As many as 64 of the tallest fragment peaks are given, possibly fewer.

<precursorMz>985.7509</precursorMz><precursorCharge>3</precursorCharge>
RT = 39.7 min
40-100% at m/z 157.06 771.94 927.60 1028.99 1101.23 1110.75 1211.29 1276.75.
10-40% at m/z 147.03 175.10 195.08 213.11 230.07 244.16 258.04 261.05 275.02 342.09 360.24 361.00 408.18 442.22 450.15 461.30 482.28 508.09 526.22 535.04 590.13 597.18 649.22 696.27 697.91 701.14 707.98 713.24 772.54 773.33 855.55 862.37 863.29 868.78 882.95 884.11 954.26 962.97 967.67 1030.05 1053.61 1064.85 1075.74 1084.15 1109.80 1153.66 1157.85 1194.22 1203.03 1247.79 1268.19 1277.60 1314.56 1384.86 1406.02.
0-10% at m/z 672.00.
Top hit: SSTQMNSYSDSGYQEAGSFHNSQ[Deamidated]TVNK, probability 0.60; else SSTQMNSYSDSGYQEAGSFHN[Deamidated]SQTVNK, probability 0.25; else SSTQMNSYSDSGYQ[Deamidated]EAGSFHNSQTVNK, probability 0.05
The doubt is over which residue is modified.
Protein: Plakophilin-4 (Pkp4, Q68FH0)
Taxon: Mus musculus
Assigned peaks for the first candidate: y1 +K at 147.03, y2 +N at 261.05, y3 +V at 360.24, y4 +T at 461.30, y16 2+ at 884.11, y19 2+ +SDS at 1028.99, y20 2+ +Y at 1110.75, y21 2+ +S at 1153.66, y22 2+ +N at 1211.29, y23 2+ +M at 1276.75, b2 +SS at 175.10, b5 +TQM at 535.04, b6 +N at 649.22, b10 at 1101.23, b16 2+ at 868.78, b23 2+ at 1247.79, y3-H2O at 342.09, y7-H2O at 773.33, b2-H2O at 157.06, b3-H2O at 258.04, y5 or y16 3+ at 590.13, y17 2+ or y25 3+ at 927.60

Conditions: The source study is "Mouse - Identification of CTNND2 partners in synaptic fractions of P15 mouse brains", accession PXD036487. Sample origin: Mus musculus. Conditions of this sample: strain: Swiss; material: brain synaptic membrane fraction; time: postnatal day 15. The proteins had been digested by trypsin. Run on Orbitrap Fusion, fragmented with HCD. Fragment m/z values are accurate only to about 0.5.